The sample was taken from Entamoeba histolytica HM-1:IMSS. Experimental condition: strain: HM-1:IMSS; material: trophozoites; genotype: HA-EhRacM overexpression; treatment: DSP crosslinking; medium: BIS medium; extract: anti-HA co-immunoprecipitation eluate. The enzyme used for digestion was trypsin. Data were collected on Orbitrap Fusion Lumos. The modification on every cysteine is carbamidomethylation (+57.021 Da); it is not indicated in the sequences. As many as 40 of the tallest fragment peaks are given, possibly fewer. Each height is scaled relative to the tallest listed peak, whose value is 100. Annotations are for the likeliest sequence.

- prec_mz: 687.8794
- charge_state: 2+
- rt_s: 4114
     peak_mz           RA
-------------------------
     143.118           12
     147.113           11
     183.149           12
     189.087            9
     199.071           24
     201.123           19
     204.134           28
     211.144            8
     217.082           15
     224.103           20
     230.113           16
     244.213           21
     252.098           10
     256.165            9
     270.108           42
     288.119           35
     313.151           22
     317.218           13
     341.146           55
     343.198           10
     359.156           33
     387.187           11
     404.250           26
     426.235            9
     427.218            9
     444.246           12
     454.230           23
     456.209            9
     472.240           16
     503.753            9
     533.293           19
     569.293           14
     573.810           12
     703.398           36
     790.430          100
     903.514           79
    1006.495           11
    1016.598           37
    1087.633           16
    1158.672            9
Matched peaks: 147.113 y1; 189.087 a2; 199.071 b2-H2O; 201.123 int(IS); 204.134 y2; 217.082 b2; 230.113 int(SAA); 256.165 int(AAL); 270.108 b3-H2O; 288.119 b3; 317.218 y3; 341.146 b4-H2O; 343.198 y7-H2O++; 359.156 b4; 387.187 int(SGIE); 404.250 y4; 444.246 a5; 454.230 b5-H2O; 472.240 b5; 533.293 y5; 703.398 y7; 790.430 y8; 903.514 y9; 1016.598 y10; 1087.633 y11; 1158.672 y12
ID: ESAALISGIESIGK
Assignment confidence: very strong
Modifications: none
Calculated mass: 1373.7402 Da
Precursor error: +2.9 ppm
Explained intensity: 80%
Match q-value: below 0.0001
Protein's organism: Entamoeba histolytica
Neutral mass: 1373.744 Da